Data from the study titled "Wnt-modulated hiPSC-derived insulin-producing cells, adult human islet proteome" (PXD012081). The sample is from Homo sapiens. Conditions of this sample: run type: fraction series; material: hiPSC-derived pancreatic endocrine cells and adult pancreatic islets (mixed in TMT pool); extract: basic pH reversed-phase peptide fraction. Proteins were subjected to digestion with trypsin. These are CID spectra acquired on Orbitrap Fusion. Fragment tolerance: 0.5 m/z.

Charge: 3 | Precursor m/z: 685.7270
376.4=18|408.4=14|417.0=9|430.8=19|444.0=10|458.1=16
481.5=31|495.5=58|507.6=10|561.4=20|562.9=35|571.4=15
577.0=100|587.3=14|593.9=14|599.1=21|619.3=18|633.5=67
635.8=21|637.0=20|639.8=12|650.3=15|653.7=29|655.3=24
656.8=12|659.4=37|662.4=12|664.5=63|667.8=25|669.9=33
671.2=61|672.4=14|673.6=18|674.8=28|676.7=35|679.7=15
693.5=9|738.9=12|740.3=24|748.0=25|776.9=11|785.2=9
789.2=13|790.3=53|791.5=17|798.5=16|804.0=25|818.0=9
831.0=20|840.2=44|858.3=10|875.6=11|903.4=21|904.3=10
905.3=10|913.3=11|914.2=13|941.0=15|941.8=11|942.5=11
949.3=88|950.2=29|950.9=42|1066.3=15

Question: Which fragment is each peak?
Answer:
y5	561.4
y7 +TQ	790.3
y8 +I	903.4
b1 +(tmt)-K(tmt)	587.3
b3^2 +LC(cam)	430.8
b4^2 +E	495.5
b5^2 +Y	577.0
b6^2 +I	633.5
b8^2 +TQ	748.0
b9^2 +T	798.5
b12^2 +TLA	941.0
b10-H2O^2	840.2
y8 M+1	904.3

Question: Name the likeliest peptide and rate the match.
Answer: (tmt)-K(tmt)LC(cam)EYITQTTLAR, probability 0.99

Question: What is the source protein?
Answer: E3 ubiquitin-protein ligase MSL2 (MSL2, Q9HCI7), residues 105 to 117.